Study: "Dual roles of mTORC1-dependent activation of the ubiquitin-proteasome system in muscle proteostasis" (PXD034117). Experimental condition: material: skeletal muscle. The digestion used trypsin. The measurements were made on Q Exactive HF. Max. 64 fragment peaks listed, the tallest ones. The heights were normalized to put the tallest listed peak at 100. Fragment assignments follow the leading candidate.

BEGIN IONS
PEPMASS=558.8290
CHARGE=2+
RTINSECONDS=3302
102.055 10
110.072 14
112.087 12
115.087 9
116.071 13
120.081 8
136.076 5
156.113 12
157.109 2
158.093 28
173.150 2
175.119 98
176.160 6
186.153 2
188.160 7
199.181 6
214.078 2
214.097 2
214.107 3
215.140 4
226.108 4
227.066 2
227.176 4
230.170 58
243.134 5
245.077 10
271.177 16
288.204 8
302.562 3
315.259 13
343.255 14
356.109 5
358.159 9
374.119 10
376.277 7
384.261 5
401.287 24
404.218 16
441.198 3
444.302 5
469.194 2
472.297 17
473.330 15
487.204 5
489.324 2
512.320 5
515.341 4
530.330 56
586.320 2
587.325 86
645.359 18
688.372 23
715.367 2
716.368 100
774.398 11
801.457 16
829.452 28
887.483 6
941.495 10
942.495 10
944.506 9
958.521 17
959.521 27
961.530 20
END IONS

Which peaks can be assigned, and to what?
716.368 -> b4, 175.119 -> y1, 587.325 -> b3, 230.170 -> cleaved tag, 530.330 -> y4, 829.452 -> b5, 158.093 -> y1-NH3, 401.287 -> y3, 688.372 -> a4, 645.359 -> y5, 472.297 -> b2, 271.177 -> y2-NH3, 801.457 -> a5, 343.255 -> b1, 315.259 -> a1, 112.087 -> R-NH3 immonium, 774.398 -> y6, 102.055 -> E immonium, 245.077 -> ED internal, 374.119 -> EDE internal, 358.159 -> DEL internal, 288.204 -> y2, 199.181 -> LL-CO internal, 444.302 -> a2, 356.109 -> EDE-H2O internal, 243.134 -> EL internal, 512.320 -> y4-H2O, 487.204 -> EDEL internal, 384.261 -> y3-NH3, 215.140 -> EL-CO internal, 227.176 -> LL internal, 227.066 -> ED-H2O internal, 157.109 -> y1-H2O

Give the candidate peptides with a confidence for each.
(+229.16)-LEDELLR
Match confidence: 95%

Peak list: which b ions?
b1, b2, b3, b4 and b5.

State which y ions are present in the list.
y1, y2, y3, y4, y5 and y6.

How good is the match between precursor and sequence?
Calculated m/z 558.8267 implies an error of +4.0 ppm.

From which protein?
Synemin (Synm, Q70IV5), residues 251 to 257; number of other genes with the same peptide: 1.